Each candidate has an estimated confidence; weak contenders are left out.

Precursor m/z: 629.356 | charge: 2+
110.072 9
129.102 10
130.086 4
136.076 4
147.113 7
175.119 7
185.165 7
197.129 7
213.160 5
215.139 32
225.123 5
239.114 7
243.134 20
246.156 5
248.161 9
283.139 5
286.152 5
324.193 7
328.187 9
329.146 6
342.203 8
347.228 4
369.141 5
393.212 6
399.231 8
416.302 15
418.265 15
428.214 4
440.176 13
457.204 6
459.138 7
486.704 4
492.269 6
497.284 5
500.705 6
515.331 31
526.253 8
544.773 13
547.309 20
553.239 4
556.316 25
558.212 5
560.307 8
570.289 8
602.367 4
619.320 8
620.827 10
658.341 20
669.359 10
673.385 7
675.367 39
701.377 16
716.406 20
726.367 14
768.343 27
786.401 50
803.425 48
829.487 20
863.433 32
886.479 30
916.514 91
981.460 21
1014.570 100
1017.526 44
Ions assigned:
- 916.514: y(8)
- 786.401: y(7)-NH3
- 803.425: y(7)
- 675.367: y(6)
- 215.139: a(2)
- 556.316: y(10)-NH3++
- 243.134: b(2)
- 547.309: y(5)
- 658.341: y(6)-NH3
- 418.265: y(4)
- 129.102: y(1)-H2O
- 248.161: y(2)
- 342.203: b(3)
- 147.113: y(1)
- 185.165: int IV-CO
- 324.193: b(3)-H2O
- 457.204: int QQEA
- 393.212: y(7)-H2O++
- 329.146: int QEA
- 225.123: b(2)-H2O
- 213.160: int IV
- 347.228: y(3)
- 130.086: y(1)-NH3
- 428.214: int QEAV
Candidate sequences:
* EIVLQQEAVTK: very strong, 99%
Modifications: none
Chemical formula: C55H96N14O19
Calculated monoisotopic mass: 1256.6976 Da
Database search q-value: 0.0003
Measured neutral mass: 1256.697 Da
Order not shown by the fragments: E1-I2

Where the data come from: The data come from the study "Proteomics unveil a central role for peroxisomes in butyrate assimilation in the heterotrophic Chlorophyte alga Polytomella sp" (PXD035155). Taxonomy: Polytomella sp. SAG 198.80. Sample details: strain: SAG 198.80; material: cells; medium: HBP medium with butyrate (1 gC/L); time: exponential growth phase. Protease: trypsin. The peptides were measured on Q Exactive HF.